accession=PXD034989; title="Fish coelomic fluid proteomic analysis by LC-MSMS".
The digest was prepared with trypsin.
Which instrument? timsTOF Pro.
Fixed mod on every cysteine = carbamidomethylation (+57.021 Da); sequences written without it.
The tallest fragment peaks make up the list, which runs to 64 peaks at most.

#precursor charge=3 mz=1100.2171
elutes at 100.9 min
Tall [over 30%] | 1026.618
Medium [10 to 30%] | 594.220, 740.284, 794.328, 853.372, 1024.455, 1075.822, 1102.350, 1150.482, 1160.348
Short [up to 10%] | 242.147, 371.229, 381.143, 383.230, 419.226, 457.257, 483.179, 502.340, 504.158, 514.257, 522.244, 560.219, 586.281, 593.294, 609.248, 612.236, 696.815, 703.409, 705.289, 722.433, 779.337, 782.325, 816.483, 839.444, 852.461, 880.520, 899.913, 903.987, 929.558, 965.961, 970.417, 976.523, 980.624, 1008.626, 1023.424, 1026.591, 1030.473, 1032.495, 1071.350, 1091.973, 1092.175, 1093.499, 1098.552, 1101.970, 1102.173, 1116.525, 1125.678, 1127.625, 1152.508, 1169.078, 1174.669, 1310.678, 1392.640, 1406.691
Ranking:
#1 IYEDSDADLQLEGFYDEVAVPLLSDIQLK (prob. 0.85)
#2 another sequence or form (prob. 0.15)
Formula: C149H228N32O52
Monoisotopic mass: 3297.6180 Da
Error: +3.5 ppm
Intensity explained: 32%
Cleavages seen: 8 of 28
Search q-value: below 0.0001
Neutral mass: 3297.629 Da
Peak assignments: 703.409 y6; 816.483 y7; 929.558 y8; 1026.618 y9; 1125.678 y10; 794.328 b7; 1150.482 b10; 1392.640 b12; 371.229 y3-NH3; 1008.626 y9-H2O